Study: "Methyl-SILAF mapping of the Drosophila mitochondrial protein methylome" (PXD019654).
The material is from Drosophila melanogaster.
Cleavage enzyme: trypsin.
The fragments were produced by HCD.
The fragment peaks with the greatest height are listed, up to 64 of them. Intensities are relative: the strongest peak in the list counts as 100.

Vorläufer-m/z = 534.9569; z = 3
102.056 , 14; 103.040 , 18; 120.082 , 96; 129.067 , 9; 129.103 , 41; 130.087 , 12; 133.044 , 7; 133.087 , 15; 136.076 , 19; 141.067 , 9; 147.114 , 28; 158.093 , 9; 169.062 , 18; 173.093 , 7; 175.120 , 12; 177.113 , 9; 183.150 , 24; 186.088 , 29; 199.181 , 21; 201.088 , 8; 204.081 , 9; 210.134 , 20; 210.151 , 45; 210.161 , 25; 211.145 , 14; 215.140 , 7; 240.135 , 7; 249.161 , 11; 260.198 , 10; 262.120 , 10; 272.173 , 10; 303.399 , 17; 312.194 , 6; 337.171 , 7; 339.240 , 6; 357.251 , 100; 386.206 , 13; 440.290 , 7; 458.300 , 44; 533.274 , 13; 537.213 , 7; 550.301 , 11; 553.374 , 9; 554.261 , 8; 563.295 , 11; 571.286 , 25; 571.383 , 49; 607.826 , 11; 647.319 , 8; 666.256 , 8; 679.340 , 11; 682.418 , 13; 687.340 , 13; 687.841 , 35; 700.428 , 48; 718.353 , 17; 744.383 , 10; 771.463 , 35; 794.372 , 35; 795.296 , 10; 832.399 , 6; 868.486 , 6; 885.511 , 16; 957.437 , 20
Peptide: GQKEGAFNAEITPIK
Reliability: very high
Also possible: nothing close
PTMs: none; Elemental formula: C71H115N19O23; Protein: HL08109p (Acaa, Q9VL70); Measured neutral mass: 1601.849 Da
Annotation:
- immonium E, 102.056
- immonium F, 120.082
- internal GA, 129.067
- y1-18, 129.103
- y1-17, 130.087
- y1, 147.114
- a2, 158.093
- b2-17, 169.062
- internal AE-28, 173.093
- internal PI-28, 183.150
- b2, 186.088
- internal AE, 201.088
- internal PI, 211.145
- internal IT, 215.140
- y2, 260.198
- internal FN, 262.120
- internal ITP, 312.194
- y3-18, 339.240
- y3, 357.251
- internal QKE, 386.206
- y4-18, 440.290
- y4, 458.300
- y5-18, 553.374
- b6-17, 554.261
- b6, 571.286
- y5, 571.383
- y6-18, 682.418
- y6, 700.428
- b7, 718.353
- y7, 771.463
- b8, 832.399
- y8-17, 868.486
- y8, 885.511
Another precursor seems to contribute: IYDEFVER [z=2] - y1 175.120, y4 550.301, y5 679.340, y6 794.372, y7 957.437